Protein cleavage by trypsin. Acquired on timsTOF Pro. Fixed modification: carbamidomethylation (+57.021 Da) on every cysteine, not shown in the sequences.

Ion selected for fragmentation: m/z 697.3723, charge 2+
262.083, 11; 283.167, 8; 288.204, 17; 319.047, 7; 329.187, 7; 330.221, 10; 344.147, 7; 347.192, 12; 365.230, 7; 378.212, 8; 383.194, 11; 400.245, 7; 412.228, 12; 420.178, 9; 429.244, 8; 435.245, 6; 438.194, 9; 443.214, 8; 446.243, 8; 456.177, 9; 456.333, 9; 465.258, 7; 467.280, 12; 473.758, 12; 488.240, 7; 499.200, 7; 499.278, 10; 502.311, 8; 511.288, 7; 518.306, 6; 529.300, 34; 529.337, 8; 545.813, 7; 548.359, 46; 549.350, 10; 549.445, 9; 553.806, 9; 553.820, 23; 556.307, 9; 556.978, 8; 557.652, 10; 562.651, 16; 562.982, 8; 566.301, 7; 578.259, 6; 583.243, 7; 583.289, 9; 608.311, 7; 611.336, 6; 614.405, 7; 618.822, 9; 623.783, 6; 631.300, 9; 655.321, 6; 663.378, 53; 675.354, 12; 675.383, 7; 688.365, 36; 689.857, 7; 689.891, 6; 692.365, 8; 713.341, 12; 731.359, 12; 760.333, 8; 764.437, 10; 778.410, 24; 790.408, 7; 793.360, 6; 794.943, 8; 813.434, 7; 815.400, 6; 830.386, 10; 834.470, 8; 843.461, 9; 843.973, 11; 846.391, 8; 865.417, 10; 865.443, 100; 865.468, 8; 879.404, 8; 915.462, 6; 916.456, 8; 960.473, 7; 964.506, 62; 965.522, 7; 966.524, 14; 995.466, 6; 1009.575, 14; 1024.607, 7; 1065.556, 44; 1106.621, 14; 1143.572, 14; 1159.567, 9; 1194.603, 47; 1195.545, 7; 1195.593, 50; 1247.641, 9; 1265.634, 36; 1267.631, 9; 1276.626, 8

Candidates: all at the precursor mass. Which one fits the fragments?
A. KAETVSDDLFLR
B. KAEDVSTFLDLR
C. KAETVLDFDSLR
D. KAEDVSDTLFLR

A; KAETVSDDLFLR. Matching b and y ions: 13 for A, 8 for B, 8 for C and 8 for D.

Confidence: 0.99
Peak identities:
288.204,y2
329.187,b3
344.147,DDL internal
473.758,y8-H2O²⁺
511.288,b5-H2O
529.300,b5
548.359,y4
663.378,y5
688.365,precursor-H2O²⁺
713.341,b7-H2O
731.359,b7
778.410,y6
846.391,b8
865.443,y7
964.506,y8
1065.556,y9
1194.603,y10
1247.641,y11-H2O
1265.634,y11